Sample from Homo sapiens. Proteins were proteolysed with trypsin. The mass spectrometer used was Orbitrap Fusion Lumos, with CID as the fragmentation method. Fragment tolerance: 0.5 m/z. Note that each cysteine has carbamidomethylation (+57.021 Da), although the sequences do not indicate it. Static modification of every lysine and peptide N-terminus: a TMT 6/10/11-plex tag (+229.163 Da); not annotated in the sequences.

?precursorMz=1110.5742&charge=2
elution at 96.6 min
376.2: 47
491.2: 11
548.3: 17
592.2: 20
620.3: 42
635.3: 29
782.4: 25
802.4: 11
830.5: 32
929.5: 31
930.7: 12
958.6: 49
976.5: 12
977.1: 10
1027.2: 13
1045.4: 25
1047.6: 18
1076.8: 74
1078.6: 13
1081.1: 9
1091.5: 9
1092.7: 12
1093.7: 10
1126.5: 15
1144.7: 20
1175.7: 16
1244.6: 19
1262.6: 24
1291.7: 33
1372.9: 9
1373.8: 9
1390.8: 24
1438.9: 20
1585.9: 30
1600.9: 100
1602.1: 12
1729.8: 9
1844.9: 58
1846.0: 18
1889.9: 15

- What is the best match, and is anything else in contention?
  TCEPIQSVFFFSGDK
Confidence: 99%
Also possible: nothing close

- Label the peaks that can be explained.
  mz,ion
376.2,y1
548.3,y3
635.3,y4
782.4,y5
929.5,y6
1076.8,y7
1175.7,y8
1262.6,y9
1390.8,y10
1600.9,y12
1889.9,y14
620.3,b3
830.5,b5
958.6,b6
1045.4,b7
1144.7,b8
1291.7,b9
1438.9,b10
1585.9,b11
1844.9,b14
1244.6,y9-H2O
1126.5,b8-H2O
592.2,a3
802.4,a5
491.2,b2 or y2
1729.8,b13 or y13
930.7,y6 M+1
1602.1,y12 M+1
1846.0,b14 M+1